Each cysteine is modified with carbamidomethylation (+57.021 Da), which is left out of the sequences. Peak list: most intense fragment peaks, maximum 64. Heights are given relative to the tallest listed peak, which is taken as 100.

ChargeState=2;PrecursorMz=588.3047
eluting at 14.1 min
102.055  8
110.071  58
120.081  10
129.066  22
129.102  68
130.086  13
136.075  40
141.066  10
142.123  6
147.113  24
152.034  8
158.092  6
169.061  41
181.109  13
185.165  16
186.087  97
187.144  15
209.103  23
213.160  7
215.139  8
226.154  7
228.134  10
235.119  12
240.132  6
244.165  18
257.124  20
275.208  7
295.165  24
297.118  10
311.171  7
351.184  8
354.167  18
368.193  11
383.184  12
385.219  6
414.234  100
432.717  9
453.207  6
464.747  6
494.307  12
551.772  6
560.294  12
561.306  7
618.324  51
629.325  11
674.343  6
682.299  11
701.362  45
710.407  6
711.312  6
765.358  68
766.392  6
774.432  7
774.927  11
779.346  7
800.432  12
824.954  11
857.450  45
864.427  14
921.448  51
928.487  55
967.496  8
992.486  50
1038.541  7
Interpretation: HAYFYPHLK, very strong, 99%
Mods: none; Backbone bonds with an ion: 5 of 8; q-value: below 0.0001; Organism: Homo sapiens; Observed mass: 1174.595 Da; Stretches of unproven order: Y3-Y5, H7-L8
Assigned peaks:
102.055  8 = unknown
110.071  58 = imm. H
120.081  10 = imm. F
129.066  22 = unknown
129.102  68 = y1-H2O
130.086  13 = y1-NH3
136.075  40 = imm. Y
141.066  10 = unknown
142.123  6 = unknown
147.113  24 = y1
152.034  8 = unknown
158.092  6 = unknown
169.061  41 = unknown
181.109  13 = a2
185.165  16 = unknown
186.087  97 = unknown
187.144  15 = unknown
209.103  23 = b2
213.160  7 = unknown
215.139  8 = unknown
226.154  7 = unknown
228.134  10 = unknown
235.119  12 = unknown
240.132  6 = unknown
244.165  18 = unknown
257.124  20 = unknown
275.208  7 = unknown
295.165  24 = unknown
297.118  10 = unknown
311.171  7 = unknown
351.184  8 = unknown
354.167  18 = unknown
368.193  11 = unknown
383.184  12 = unknown
385.219  6 = unknown
414.234  100 = unknown
432.717  9 = unknown
453.207  6 = unknown
464.747  6 = unknown
494.307  12 = y4
551.772  6 = unknown
560.294  12 = unknown
561.306  7 = unknown
618.324  51 = unknown
629.325  11 = unknown
674.343  6 = unknown
682.299  11 = b5
701.362  45 = unknown
710.407  6 = unknown
711.312  6 = unknown
765.358  68 = unknown
766.392  6 = unknown
774.432  7 = unknown
774.927  11 = unknown
779.346  7 = b6
800.432  12 = unknown
824.954  11 = unknown
857.450  45 = unknown
864.427  14 = unknown
921.448  51 = unknown
928.487  55 = unknown
967.496  8 = y7
992.486  50 = unknown
1038.541  7 = y8

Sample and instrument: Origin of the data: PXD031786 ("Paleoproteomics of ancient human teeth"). The biological source of the sample is Homo sapiens. The sample: material: ancient tooth. The peptides result from digestion with trypsin. For these measurements the instrument was Orbitrap Exploris 480.